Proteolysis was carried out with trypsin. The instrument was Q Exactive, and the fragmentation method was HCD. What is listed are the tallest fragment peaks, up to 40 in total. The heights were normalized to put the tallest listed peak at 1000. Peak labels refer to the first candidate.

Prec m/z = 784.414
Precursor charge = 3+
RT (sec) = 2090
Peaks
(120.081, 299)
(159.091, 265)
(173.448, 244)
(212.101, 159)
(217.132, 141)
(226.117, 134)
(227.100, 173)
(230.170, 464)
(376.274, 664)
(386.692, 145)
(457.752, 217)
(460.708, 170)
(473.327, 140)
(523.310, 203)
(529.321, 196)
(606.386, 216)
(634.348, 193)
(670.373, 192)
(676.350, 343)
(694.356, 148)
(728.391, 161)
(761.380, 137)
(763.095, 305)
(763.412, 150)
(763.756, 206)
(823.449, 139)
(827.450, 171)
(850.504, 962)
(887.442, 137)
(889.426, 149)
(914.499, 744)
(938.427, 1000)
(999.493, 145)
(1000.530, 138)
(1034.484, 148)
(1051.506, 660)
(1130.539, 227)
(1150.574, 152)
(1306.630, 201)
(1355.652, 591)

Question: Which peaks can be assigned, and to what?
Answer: 376.274 is y1 +K[+229.1629] | 523.310 is y2 +M[+15.9949] | 670.373 is y3 +F | 914.499 is y5 +PF | 457.752 is y5++ | 634.348 is b3 +[+229.1629]-EFQ | 938.427 is b6 +C[+57.0215]SG | 1051.506 is b7 +L | 1150.574 is b8 +V | 850.504 is y5-CH4SO | 1034.484 is b7-NH3 | 1306.630 is b10-H2O | 120.081 is imm F | 230.170 is tag ion

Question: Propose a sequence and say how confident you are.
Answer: [+229.1629]-EFQC[+57.0215]SGLVSSLPFFM[+15.9949]K[+229.1629]
Confidence: 99%

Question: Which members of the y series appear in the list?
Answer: y1, y2, y3 and y5.

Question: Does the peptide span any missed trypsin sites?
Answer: No, none.

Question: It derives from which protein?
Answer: FAD/NAD(P)-binding oxidoreductase family protein (C24_LOCUS4625, A0A5S9WQ23), residues 449 to 464 (shared; other genes: 9).

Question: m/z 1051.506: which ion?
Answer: The peak at m/z 1051.506 is b7: the first 7 residues (EFQCSGL), charge 1+.